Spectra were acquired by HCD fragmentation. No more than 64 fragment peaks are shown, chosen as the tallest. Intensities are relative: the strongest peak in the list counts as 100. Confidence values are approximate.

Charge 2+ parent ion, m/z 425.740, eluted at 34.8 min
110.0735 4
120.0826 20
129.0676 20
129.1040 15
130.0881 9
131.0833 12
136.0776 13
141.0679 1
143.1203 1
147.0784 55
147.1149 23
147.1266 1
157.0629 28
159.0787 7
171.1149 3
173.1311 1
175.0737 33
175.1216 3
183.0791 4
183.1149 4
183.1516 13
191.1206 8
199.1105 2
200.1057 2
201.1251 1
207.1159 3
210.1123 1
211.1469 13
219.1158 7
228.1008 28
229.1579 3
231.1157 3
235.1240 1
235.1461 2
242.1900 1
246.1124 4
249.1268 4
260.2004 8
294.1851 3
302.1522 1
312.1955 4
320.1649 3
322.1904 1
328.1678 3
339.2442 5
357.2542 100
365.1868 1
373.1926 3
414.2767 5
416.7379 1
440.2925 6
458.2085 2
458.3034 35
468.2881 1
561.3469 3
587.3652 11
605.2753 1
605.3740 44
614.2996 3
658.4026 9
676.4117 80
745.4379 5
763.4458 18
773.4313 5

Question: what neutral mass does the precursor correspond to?
Mass (neutral) 849.465 Da, computed as (m/z − 1.00728) × 2.

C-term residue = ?
Lysine [K].

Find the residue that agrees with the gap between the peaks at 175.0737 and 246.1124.
Here the gap is 71.0387, a match for alanine (A) with its residue mass of 71.0371.

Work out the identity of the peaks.
mz,ion
147.1149,y1 +K
260.2004,y2 +L
357.2542,y3 +P
458.3034,y4 +T
605.3740,y5 +F
676.4117,y6 +A
763.4458,y7 +S
175.0737,b2 +SS
246.1124,b3 +A
129.1040,y1-H2O
130.0881,y1-NH3
242.1900,y2-H2O
339.2442,y3-H2O
440.2925,y4-H2O
587.3652,y5-H2O
294.1851,y5-H2O(2+)
658.4026,y6-H2O
745.4379,y7-H2O
157.0629,b2-H2O
228.1008,b3-H2O
147.0784,a2
416.7379,precursor-H2O(2+)
131.0833,int SA-CO
141.0679,int SA-H2O
159.0787,int SA
171.1149,int TP-CO
183.1516,int PL-CO
191.1206,int AF-CO
199.1105,int TP
211.1469,int PL
219.1158,int AF
231.1157,int FT-H2O
249.1268,int FT
302.1522,int AFT-H2O
312.1955,int TPL
320.1649,int AFT
120.0826,Imm-F

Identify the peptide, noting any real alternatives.
SSAFTPLK
Confidence: confident
Not ruled out: none close

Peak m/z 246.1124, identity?
m/z 246.1124 is b3: the first 3 residues (SSA), charge 1+.

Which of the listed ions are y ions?
y1, y2, y3, y4, y5, y6 and y7.

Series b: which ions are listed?
b2 and b3.

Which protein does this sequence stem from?
DISP complex protein LRCH3 (LRCH3, Q96II8), residues 565 to 572.